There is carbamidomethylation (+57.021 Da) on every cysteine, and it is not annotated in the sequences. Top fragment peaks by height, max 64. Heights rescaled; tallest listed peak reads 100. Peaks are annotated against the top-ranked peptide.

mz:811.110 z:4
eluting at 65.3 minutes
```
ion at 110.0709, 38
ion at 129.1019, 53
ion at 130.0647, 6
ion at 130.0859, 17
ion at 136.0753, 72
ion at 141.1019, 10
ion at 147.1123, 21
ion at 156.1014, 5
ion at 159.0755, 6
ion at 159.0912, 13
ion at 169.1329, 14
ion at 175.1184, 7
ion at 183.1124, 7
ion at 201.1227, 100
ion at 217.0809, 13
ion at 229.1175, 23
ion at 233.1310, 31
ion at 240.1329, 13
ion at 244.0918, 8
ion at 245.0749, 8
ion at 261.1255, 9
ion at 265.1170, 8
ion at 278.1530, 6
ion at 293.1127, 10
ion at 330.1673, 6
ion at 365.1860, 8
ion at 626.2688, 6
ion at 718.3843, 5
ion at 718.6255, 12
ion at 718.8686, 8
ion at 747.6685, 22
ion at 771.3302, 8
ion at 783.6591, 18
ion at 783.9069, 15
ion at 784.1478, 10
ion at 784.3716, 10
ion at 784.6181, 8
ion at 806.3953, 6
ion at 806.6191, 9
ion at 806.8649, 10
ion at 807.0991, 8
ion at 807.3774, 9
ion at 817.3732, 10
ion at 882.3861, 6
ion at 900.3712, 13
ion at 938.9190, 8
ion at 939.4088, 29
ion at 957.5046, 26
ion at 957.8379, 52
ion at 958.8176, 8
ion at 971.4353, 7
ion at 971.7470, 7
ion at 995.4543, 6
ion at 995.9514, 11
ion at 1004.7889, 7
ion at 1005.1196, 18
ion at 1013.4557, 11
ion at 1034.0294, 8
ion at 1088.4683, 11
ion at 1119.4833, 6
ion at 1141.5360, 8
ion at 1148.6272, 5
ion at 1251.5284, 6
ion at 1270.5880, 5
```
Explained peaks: 147.11 y1+, 278.15 y2+, 365.19 y3+, 771.33 y6+, 900.37 y7+, 1013.46 y8+, 1141.54 y9+, 1270.59 y10+, 817.37 y13++, 939.41 y15++, 995.95 y16++, 971.44 y23+++, 1005.12 y24+++, 229.12 b2+, 330.17 b3+, 1088.47 b9+, 1251.53 b10+, 626.27 b10++, 129.10 y1-H2O+, 130.09 y1-NH3+, 261.13 y2-NH3+, 995.45 y8-H2O+, 201.12 a2+, 806.62 precursor-H2O++++, 806.86 precursor-NH3++++, 217.08 internal-TD, 244.09 internal-NE, 245.07 internal-DE, 265.12 internal-EY-CO, 293.11 internal-EY, 136.08 Imm-Y
First choice: DLTDEEKQEYLN(deam)EYEAEKIEYNESMK, 65% / DLTDEEKQEYLNEYEAEKIEYNESMK isolated at M+1, 25% / none of these, 10%
Source protein: SWI/SNF-related matrix-associated actin-dependent regulator of chromatin subfamily E member 1 (SMARCE1, Q969G3)

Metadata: Material from Homo sapiens was analysed. Recorded for this sample: strain: Expi293F; material: purified recombinant PBAF complex bound to acetylated nucleosome; treatment: DSS cross-linking with ADP-BeF3. Digested with trypsin. Spectra were acquired by HCD fragmentation; the instrument was Q Exactive.